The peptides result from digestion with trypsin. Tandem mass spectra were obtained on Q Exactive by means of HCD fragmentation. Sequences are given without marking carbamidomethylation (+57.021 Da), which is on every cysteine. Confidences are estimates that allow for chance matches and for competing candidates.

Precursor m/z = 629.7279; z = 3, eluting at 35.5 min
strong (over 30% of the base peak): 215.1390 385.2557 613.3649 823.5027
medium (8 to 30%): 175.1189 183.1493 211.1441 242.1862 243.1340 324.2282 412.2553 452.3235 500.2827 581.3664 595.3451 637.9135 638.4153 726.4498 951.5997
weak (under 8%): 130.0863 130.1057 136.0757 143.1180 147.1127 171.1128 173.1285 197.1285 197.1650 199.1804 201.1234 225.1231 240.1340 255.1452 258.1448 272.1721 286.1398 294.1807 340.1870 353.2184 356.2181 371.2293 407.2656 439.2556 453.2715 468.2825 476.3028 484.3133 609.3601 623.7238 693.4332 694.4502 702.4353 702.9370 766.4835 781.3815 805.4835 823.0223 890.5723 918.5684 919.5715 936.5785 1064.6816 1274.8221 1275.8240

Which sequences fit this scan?
1. EIIKEPLLKPLIDLPR, probability 0.99

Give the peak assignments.
215.1390 [a2], 385.2557 [y3], 183.1493 [int. PL-CO], 211.1441 [int. PL], 243.1340 [b2], 242.1862 [int. IK], 726.4498 [y6], 638.4153 [b11++ 13C], 500.2827 [y4], 581.3664 [b10++], 637.9135 [b11++], 324.2282 [int. PLL], 595.3451 [b5-H2O], 175.1189 [y1], 452.3235 [int. PLLK], 951.5997 [y8], 255.1452 [y2-NH3], 936.5785 [b8], 272.1721 [y2], 371.2293 [int. IKE], 766.4835 [y13++], 823.0223 [y14++], 1064.6816 [b9], 439.2556 [int. PLID], 258.1448 [int. KE], 468.2825 [int. IKEP], 693.4332 [y12-H2O++], 476.3028 [y8++], 694.4502 [b12++], 240.1340 [int. KE-H2O], 805.4835 [b7-H2O], 225.1231 [b2-H2O], 484.3133 [b4], 702.9370 [y12++ 13C], 340.1870 [int. EPL], 702.4353 [y12++], 453.2715 [int. EPLL], 353.2184 [int. IKE-H2O], 356.2181 [b3], 623.7238 [precursor-H2O+++], 918.5684 [b8-H2O]